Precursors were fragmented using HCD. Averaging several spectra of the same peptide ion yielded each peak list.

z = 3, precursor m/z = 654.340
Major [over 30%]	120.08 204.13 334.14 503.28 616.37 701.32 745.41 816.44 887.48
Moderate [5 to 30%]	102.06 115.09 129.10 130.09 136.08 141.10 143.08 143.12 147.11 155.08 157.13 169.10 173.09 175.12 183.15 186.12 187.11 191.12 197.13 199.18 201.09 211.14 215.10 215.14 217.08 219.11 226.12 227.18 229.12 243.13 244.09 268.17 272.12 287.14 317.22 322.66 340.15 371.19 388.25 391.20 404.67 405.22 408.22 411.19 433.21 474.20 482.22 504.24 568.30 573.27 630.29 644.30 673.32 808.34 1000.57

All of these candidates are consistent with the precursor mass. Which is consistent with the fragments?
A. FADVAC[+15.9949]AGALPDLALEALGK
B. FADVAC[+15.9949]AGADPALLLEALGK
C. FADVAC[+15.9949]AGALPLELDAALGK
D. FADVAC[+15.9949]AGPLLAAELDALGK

D: FADVAC[+15.9949]AGPLLAAELDALGK. In terms of matched b and y ions, the counts are 8 for A, 8 for B, 9 for C and 13 for D.

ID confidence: very high
Peak labels: 147.11 y1, 204.13 y2, 317.22 y3, 388.25 y4, 503.28 y5, 616.37 y6, 745.41 y7, 816.44 y8, 887.48 y9, 1000.57 y10, 219.11 b2, 334.14 b3, 433.21 b4, 129.10 y1-H2O, 130.09 y1-NH3, 186.12 y2-H2O, 187.11 y2-NH3, 191.12 a2, 405.22 a4, 115.09 internal AA-CO, 143.08 internal AA, 155.08 internal GP, 173.09 internal AE-CO, 183.15 internal PL-CO, 199.18 internal LL-CO, 201.09 internal AE, 211.14 internal PL, 215.10 internal DV, 215.14 internal EL-CO, 226.12 internal AGP, 227.18 internal LL, 229.12 internal LD, 243.13 internal EL, 268.17 internal GPL, 272.12 internal AAE, 102.06 imm E, 120.08 imm F